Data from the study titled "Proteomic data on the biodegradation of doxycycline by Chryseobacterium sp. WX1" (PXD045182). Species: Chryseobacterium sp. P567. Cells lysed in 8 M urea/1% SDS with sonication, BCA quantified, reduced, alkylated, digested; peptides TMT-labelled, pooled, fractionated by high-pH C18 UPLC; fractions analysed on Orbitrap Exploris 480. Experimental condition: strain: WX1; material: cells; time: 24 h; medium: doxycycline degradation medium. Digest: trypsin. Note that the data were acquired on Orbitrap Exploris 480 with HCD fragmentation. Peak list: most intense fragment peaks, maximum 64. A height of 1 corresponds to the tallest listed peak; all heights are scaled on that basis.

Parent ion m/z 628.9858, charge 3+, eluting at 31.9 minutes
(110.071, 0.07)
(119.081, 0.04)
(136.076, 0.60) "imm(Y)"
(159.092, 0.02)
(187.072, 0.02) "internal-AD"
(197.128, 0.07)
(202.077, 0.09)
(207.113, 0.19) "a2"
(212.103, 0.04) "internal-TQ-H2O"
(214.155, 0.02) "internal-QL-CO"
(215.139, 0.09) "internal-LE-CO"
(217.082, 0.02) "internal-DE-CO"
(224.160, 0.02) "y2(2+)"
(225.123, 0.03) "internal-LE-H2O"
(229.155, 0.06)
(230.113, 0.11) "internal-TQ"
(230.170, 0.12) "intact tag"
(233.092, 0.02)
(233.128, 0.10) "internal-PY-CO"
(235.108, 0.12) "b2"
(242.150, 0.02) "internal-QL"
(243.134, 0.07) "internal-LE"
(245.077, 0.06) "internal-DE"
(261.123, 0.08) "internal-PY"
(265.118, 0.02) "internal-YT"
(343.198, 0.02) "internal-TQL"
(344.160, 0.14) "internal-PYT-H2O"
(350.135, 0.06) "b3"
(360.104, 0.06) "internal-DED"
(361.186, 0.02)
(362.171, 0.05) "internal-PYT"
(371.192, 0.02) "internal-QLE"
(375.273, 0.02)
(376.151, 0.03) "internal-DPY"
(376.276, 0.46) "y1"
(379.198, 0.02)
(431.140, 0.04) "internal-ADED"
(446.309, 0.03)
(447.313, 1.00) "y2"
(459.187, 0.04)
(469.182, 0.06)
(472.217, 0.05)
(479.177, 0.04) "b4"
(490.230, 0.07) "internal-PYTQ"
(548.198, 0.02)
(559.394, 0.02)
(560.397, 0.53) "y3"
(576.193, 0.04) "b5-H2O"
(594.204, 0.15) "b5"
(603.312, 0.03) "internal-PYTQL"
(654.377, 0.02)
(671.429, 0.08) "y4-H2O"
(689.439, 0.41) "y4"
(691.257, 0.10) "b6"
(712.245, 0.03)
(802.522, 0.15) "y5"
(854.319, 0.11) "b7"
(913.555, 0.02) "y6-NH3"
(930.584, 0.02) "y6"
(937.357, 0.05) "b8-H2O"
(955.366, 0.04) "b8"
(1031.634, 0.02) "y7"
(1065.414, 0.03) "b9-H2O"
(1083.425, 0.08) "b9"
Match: YADEDPYTQLEIAK(+229.16) (prob. 99%)
Mods: a TMT 6/10/11-plex tag on K14
Formula: C82[13C]4H130N17[15N]O29
Theoretical neutral mass: 1883.9356 Da
Intensity explained: 89%
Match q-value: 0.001
Stretches of unproven order: Y1-A2